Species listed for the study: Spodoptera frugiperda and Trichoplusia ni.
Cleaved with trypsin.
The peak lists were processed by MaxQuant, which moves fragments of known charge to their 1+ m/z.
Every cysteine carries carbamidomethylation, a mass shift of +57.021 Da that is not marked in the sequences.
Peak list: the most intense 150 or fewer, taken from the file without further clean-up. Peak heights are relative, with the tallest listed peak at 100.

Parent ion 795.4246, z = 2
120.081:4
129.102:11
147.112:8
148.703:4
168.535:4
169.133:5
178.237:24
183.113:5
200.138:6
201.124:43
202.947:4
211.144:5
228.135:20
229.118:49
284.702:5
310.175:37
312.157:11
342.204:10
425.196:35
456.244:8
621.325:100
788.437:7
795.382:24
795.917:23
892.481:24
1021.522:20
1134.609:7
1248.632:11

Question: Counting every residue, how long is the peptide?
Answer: 14 residues in total.

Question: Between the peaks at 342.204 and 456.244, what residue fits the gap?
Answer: Between the peaks lies a gap of 114.040, matching asparagine (N), for which the residue mass is 114.043.

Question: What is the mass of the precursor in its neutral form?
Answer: Result 1588.835 Da; calc: (m/z − 1.00728) × 2.

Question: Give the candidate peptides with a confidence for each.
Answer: DLLNLEGTIPVN[Deamidated]YK 99%

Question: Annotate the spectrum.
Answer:
147.112	y1 +K
310.175	y2 +Y
425.196	y3 +N[Deamidated]
621.325	y5 +PV
892.481	y8 +GTI
1021.522	y9 +E
1134.609	y10 +L
1248.632	y11 +N
229.118	b2 +DL
342.204	b3 +L
456.244	b4 +N
129.102	y1-H2O
201.124	a2
200.138	internal LN-CO
211.144	internal IP
228.135	internal LN
312.157	internal PVN[Deamidated]